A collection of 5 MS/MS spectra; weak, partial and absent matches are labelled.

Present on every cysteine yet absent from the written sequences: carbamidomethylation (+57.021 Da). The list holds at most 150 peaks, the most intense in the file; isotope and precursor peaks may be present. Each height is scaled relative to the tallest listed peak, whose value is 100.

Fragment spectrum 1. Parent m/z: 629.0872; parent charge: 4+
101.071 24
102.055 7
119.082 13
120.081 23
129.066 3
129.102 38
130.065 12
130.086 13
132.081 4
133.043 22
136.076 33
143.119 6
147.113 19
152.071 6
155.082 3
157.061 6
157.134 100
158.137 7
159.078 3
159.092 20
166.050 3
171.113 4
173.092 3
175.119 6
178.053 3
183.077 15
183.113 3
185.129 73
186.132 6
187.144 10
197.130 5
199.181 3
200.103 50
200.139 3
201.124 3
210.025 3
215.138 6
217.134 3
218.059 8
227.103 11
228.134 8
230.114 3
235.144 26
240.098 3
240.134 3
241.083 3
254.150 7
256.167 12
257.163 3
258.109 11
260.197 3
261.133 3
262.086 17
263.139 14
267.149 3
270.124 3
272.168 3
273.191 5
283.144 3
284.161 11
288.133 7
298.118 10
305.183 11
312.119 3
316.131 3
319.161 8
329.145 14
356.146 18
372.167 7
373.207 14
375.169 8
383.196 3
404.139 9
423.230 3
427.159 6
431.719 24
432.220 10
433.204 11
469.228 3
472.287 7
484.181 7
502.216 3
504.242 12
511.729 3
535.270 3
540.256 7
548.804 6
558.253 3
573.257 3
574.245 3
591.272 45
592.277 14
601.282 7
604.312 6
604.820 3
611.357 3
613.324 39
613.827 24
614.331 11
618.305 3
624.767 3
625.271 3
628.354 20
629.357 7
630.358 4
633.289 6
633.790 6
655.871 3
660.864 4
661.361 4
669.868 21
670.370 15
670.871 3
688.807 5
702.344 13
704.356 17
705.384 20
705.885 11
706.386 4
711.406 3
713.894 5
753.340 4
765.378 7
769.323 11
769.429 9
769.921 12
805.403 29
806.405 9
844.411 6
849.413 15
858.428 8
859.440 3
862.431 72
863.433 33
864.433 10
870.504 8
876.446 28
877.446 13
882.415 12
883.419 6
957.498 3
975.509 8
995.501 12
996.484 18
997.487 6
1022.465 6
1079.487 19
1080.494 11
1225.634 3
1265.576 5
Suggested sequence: KQSKPVTTPEEIAQVATISANGDK picked at isotope +1 (prob. 90%)
Ions assigned: 101.071 = imm(Q), 102.055 = imm(E), 129.102 = y1-H2O, 130.086 = y1-NH3, 147.113 = y1, 228.134 = b4-NH3(2+), 240.134 = b2-NH3, 257.163 = b2, 319.161 = y3, 356.146 = internal-PEE, 373.207 = internal-ATIS, 433.204 = y4, 469.228 = internal-PEEI, 472.287 = b4, 504.242 = y5, 548.804 = b10(2+), 573.257 = y6-H2O, 574.245 = y6-NH3, 591.272 = y6, 592.277 = y6 iso1, 613.324 = b11(2+), 613.827 = b11(2+) iso1, 614.331 = b11(2+) iso2, 660.864 = b12-H2O(2+), 661.361 = b12-H2O(2+) iso1, 669.868 = b12(2+), 670.370 = b12(2+) iso1, 670.871 = b12(2+) iso2, 704.356 = y7, 705.384 = b13(2+), 705.885 = b13(2+) iso1, 706.386 = b13(2+) iso2, 805.403 = y8, 806.405 = y8 iso1, 858.428 = y9-H2O, 870.504 = b8, 876.446 = y9, 877.446 = y9 iso1, 957.498 = y10-H2O, 975.509 = y10, 1225.634 = b11

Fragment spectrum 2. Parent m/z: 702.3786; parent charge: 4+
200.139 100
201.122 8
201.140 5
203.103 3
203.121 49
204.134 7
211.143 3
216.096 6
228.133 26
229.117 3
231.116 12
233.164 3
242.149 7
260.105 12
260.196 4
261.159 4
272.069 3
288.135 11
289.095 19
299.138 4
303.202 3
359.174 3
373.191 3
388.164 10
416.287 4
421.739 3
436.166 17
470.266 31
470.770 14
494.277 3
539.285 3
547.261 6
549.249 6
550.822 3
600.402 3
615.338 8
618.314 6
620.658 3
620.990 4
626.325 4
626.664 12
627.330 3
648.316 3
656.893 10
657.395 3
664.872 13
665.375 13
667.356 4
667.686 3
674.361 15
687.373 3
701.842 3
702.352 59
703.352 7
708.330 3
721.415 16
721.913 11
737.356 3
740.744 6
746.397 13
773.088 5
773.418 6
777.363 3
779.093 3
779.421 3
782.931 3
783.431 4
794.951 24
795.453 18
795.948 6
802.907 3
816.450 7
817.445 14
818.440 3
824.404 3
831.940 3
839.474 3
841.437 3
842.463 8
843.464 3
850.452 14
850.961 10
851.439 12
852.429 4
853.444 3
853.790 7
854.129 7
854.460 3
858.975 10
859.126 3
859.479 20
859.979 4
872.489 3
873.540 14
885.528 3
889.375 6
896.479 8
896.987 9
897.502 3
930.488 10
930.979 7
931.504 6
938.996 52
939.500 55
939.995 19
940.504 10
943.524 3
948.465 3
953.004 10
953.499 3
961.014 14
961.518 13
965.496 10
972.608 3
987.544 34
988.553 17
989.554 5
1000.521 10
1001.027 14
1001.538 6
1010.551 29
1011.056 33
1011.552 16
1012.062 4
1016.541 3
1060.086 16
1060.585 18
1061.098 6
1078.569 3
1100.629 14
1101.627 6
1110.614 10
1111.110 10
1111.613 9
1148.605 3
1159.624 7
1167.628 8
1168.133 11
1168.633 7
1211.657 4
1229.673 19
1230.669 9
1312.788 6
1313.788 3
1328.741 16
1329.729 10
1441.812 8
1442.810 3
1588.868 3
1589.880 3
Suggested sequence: VMGALN[Deamidated]TVVENLHDPDKVSSVLALVGK (prob. 80%); alternatively VMGALNTVVENLHDPDKVSSVLALVGK picked at isotope +1 (prob. 15%)
Either deamidation, or the instrument picked a heavier isotope.
Ions assigned (best match): 203.121 = a2, 204.134 = y2, 231.116 = b2, 242.149 = internal-GAL, 260.105 = internal-MGA, 288.135 = b3, 303.202 = y3, 359.174 = b4, 373.191 = internal-MGAL, 416.287 = y4, 600.402 = y6, 656.893 = y13(2+), 657.395 = y13(2+) iso1, 740.744 = y21(3+), 779.093 = y22(3+), 779.421 = y22(3+) iso1, 782.931 = y15(2+), 783.431 = y15(2+) iso1, 839.474 = y16(2+), 859.479 = y25(3+), 873.540 = y9, 961.014 = y18(2+), 961.518 = y18(2+) iso1, 972.608 = y10, 1010.551 = y19(2+), 1011.056 = y19(2+) iso1, 1011.552 = y19(2+) iso2, 1012.062 = y19(2+) iso3, 1060.086 = y20(2+), 1060.585 = y20(2+) iso1, 1110.614 = y21(2+), 1111.110 = y21(2+) iso1, 1111.613 = y21(2+) iso2, 1159.624 = y22-NH3(2+), 1312.788 = y13, 1313.788 = y13 iso1
Probable co-eluting peptide: NICQFLVEIGLAKDDQLK (3+), giving 228.133 = b2, 260.196 = y2, 388.164 = b3, 817.445 = y7, 987.544 = y9, 1100.629 = y10, 1229.673 = y11, 1328.741 = y12

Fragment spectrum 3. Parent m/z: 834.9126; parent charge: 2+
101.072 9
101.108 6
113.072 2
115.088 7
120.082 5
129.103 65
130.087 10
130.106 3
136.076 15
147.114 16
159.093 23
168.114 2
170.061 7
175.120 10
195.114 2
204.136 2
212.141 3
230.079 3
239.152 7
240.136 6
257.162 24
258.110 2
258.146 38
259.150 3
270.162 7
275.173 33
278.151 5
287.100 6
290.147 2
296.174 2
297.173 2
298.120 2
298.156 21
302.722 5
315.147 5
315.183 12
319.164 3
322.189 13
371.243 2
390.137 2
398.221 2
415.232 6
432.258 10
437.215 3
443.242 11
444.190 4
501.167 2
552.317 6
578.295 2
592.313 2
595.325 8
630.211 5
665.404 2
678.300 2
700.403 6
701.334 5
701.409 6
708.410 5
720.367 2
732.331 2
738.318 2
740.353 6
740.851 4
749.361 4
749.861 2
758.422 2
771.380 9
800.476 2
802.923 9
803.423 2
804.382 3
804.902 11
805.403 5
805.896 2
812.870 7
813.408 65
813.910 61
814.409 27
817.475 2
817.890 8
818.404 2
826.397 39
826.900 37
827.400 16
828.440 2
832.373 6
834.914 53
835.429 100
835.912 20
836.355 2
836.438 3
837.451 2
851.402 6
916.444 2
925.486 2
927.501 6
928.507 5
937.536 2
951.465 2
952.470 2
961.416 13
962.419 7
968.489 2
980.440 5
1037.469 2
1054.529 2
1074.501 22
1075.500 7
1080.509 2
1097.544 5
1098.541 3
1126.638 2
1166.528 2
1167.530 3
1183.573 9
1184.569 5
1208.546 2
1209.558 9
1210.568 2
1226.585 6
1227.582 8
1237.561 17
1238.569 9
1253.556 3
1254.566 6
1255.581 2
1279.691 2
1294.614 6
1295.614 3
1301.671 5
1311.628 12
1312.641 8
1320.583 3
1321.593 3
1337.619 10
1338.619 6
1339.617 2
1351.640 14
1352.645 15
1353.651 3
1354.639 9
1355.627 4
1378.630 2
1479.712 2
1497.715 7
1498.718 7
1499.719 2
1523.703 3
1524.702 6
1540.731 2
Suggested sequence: KWQEEMELYR[Deamidated]QK (prob. 90%); alternatively KWQEEMELYRQ[Deamidated]K (prob. 5%)
These differ only in where the modification sits.
Ions assigned (best match): 101.072 = imm(Q), 101.108 = a1, 129.103 = y1-H2O, 130.087 = y1-NH3, 130.106 = y1-H2O iso1, 136.076 = imm(Y), 147.114 = y1, 159.093 = imm(W), 257.162 = y2-H2O, 258.110 = internal-QE, 258.146 = y2-NH3, 259.150 = y2-NH3 iso1, 275.173 = y2, 297.173 = b2-H2O, 298.156 = b2-NH3, 315.147 = internal-WQ, 315.183 = b2, 390.137 = internal-EEM, 415.232 = y3-NH3, 432.258 = y3, 443.242 = b3, 444.190 = internal-WQE, 578.295 = y4-NH3, 595.325 = y4, 701.334 = b5, 708.410 = y5, 804.382 = a6, 826.397 = precursor-NH3(2+), 826.900 = precursor-NH3(2+) iso1, 827.400 = precursor-NH3(2+) iso2, 832.373 = b6, 834.914 = precursor(2+), 837.451 = y6, 951.465 = y7-NH3, 952.470 = y7-NH3 iso1, 961.416 = b7, 962.419 = b7 iso1, 968.489 = y7, 1074.501 = b8, 1075.500 = b8 iso1, 1080.509 = y8-NH3, 1097.544 = y8, 1098.541 = y8 iso1, 1209.558 = y9-NH3, 1210.568 = y9-NH3 iso1, 1226.585 = y9, 1227.582 = y9 iso1, 1237.561 = b9, 1238.569 = b9 iso1, 1337.619 = y10-NH3, 1338.619 = y10-NH3 iso1, 1339.617 = y10-NH3 iso2, 1354.639 = y10, 1523.703 = y11-NH3, 1540.731 = y11

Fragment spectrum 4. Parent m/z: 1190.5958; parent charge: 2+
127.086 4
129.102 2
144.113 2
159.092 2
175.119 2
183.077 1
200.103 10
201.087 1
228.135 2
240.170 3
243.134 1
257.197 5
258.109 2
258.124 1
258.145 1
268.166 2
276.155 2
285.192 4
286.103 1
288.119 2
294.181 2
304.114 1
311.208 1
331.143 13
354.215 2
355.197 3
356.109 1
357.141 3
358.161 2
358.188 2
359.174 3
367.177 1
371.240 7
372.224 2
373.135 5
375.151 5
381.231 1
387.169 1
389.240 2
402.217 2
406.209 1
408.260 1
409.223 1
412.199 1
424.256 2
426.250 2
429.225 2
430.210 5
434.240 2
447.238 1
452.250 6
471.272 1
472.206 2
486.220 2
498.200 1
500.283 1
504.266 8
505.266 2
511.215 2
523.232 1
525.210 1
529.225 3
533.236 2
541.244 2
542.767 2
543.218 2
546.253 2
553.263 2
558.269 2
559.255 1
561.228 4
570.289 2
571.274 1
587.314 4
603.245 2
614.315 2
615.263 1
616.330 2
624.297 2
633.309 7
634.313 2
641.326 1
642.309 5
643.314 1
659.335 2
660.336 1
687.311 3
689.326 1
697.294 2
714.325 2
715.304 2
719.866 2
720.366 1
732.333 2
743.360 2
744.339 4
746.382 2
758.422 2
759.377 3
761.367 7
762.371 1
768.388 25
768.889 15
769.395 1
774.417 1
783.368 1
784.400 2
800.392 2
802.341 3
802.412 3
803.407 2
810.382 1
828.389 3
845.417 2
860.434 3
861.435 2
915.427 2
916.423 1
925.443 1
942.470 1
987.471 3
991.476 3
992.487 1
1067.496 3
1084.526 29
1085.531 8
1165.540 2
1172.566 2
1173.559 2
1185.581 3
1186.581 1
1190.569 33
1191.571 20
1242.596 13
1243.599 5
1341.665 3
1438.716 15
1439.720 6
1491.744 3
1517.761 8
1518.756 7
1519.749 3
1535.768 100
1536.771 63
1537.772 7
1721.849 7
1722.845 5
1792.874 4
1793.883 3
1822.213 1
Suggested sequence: [Carbamyl]-KISSEAWPPVGTPPSSESEPVR (prob. 98%)
Ions assigned: 144.113 = a1, 159.092 = imm(W), 175.119 = y1, 183.077 = internal-EA-H2O, 201.087 = internal-EA, 257.197 = a2, 258.124 = internal-AW, 258.145 = internal-VGT, 268.166 = b2-NH3, 285.192 = b2, 286.103 = internal-SSE-H2O, 288.119 = internal-SEA, 294.181 = internal-PPV, 304.114 = internal-SSE, 354.215 = b3-H2O, 355.197 = b3-NH3, 371.240 = y3, 372.224 = b3, 375.151 = internal-SSEA, 387.169 = internal-EAW, 452.250 = internal-PPVGT, 500.283 = y4, 570.289 = b5-H2O, 571.274 = b5-NH3, 587.314 = y5, 641.326 = b6-H2O, 642.309 = b6-NH3, 643.314 = b6-NH3 iso1, 659.335 = b6, 660.336 = b6 iso1, 719.866 = y14(2+), 720.366 = y14(2+) iso1, 759.377 = y15-H2O(2+), 768.388 = y15(2+), 768.889 = y15(2+) iso1, 769.395 = y15(2+) iso2, 828.389 = b7-NH3, 845.417 = b7, 925.443 = b8-NH3, 942.470 = b8, 987.471 = y9, 1067.496 = y10-NH3, 1084.526 = y10, 1085.531 = y10 iso1, 1185.581 = y11, 1186.581 = y11 iso1, 1242.596 = y12, 1243.599 = y12 iso1, 1341.665 = y13, 1438.716 = y14, 1439.720 = y14 iso1, 1517.761 = y15-H2O, 1518.756 = y15-H2O iso1, 1519.749 = y15-H2O iso2, 1535.768 = y15, 1536.771 = y15 iso1, 1537.772 = y15 iso2, 1721.849 = y16, 1722.845 = y16 iso1, 1792.874 = y17, 1793.883 = y17 iso1

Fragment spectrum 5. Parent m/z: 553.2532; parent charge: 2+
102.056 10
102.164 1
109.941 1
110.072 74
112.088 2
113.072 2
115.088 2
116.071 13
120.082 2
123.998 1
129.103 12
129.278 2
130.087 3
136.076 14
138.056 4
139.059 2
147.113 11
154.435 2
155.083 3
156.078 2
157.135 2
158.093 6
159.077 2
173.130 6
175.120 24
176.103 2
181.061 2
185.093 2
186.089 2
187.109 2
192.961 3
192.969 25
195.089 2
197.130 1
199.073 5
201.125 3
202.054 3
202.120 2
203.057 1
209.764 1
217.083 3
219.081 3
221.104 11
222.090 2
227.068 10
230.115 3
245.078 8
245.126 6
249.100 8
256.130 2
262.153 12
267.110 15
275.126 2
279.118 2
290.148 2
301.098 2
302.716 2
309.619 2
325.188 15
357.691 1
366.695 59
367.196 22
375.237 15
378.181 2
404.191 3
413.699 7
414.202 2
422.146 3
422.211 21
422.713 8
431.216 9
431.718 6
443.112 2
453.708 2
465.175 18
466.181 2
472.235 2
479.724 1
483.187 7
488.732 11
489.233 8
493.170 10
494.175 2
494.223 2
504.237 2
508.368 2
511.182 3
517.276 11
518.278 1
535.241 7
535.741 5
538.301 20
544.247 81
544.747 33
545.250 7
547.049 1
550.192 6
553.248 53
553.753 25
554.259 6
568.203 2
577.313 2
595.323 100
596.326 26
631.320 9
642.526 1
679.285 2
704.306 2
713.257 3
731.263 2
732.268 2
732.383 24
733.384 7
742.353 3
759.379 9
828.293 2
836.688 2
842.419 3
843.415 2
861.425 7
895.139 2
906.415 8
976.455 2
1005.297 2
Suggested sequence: Q[Deamidated]DEHGYISR (prob. 99%)
Ions assigned: 102.056 = a1, 110.072 = imm(H), 112.088 = imm(R-NH3), 136.076 = imm(Y), 158.093 = y1-NH3, 173.130 = internal-IS-CO, 175.120 = y1, 195.089 = internal-HG, 201.125 = internal-IS, 217.083 = a2, 227.068 = b2-H2O, 245.078 = b2, 245.126 = y2-NH3, 249.100 = internal-EH-H2O, 262.153 = y2, 267.110 = internal-EH, 357.691 = y6-H2O(2+), 366.695 = y6(2+), 367.196 = y6(2+) iso1, 375.237 = y3, 422.211 = y7-H2O(2+), 422.713 = y7-H2O(2+) iso1, 431.216 = y7(2+), 431.718 = y7(2+) iso1, 479.724 = y8-H2O(2+), 483.187 = a4, 488.732 = y8(2+), 489.233 = y8(2+) iso1, 493.170 = b4-H2O, 494.175 = b4-H2O iso1, 511.182 = b4, 538.301 = y4, 544.247 = precursor-H2O(2+), 544.747 = precursor-H2O(2+) iso1, 545.250 = precursor-H2O(2+) iso2, 550.192 = b5-H2O, 553.248 = precursor(2+), 553.753 = precursor(2+) iso1, 554.259 = precursor(2+) iso2, 568.203 = b5, 577.313 = y5-H2O, 595.323 = y5, 596.326 = y5 iso1, 713.257 = b6-H2O, 731.263 = b6, 732.383 = y6, 733.384 = y6 iso1, 861.425 = y7, 976.455 = y8

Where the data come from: The sample was prepared from Homo sapiens. The protease here was trypsin. Fragmentation = HCD.